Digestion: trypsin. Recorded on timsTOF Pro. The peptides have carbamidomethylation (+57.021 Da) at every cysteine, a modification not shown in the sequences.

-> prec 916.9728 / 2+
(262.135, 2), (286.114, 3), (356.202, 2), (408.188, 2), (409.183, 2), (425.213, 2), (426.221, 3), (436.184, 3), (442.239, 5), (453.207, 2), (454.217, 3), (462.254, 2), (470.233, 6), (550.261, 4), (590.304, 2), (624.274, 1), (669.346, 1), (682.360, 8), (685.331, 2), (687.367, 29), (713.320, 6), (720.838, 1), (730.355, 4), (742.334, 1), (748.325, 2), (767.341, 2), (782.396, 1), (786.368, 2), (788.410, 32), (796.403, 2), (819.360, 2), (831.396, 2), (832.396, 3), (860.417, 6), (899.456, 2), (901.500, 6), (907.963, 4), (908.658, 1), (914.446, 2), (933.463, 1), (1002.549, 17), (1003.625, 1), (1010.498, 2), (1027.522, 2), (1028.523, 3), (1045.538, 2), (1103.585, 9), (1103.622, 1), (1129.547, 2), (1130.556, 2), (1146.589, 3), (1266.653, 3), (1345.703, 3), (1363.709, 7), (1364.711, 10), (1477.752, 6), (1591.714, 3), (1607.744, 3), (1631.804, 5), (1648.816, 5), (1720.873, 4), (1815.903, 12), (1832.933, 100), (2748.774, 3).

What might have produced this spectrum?
#1 LAGNNPYTTITPQSIDK (confidence 0.99)

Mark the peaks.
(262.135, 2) y2, (286.114, 3) int(GNN), (356.202, 2) ?, (408.188, 2) ?, (409.183, 2) ?, (425.213, 2) ?, (426.221, 3) ?, (436.184, 3) ?, (442.239, 5) y8-H2O++, (453.207, 2) b5-NH3, (454.217, 3) ?, (462.254, 2) y4, (470.233, 6) b5, (550.261, 4) b6-NH3, (590.304, 2) y5, (624.274, 1) ?, (669.346, 1) y6-H2O, (682.360, 8) y12++, (685.331, 2) ?, (687.367, 29) y6, (713.320, 6) b7-NH3, (720.838, 1) ?, (730.355, 4) b7, (742.334, 1) ?, (748.325, 2) ?, (767.341, 2) ?, (782.396, 1) ?, (786.368, 2) ?, (788.410, 32) y7, (796.403, 2) y14++, (819.360, 2) ?, (831.396, 2) b8, (832.396, 3) ?, (860.417, 6) y16++, (899.456, 2) ?, (901.500, 6) y8, (907.963, 4) precursor-H2O++, (908.658, 1) ?, (914.446, 2) b9-H2O, (933.463, 1) ?, (1002.549, 17) y9, (1003.625, 1) ?, (1010.498, 2) ?, (1027.522, 2) b10-H2O, (1028.523, 3) b10-NH3, (1045.538, 2) b10, (1103.585, 9) y10, (1103.622, 1) ?, (1129.547, 2) b11-NH3, (1130.556, 2) b11-NH3 iso1, (1146.589, 3) b11, (1266.653, 3) y11, (1345.703, 3) y12-H2O, (1363.709, 7) y12, (1364.711, 10) y12 iso1, (1477.752, 6) y13, (1591.714, 3) ?, (1607.744, 3) ?, (1631.804, 5) y15-NH3, (1648.816, 5) y15, (1720.873, 4) ?, (1815.903, 12) ?, (1832.933, 100) precursor, (2748.774, 3) ?.

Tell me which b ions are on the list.
b5, b7, b8, b10 and b11.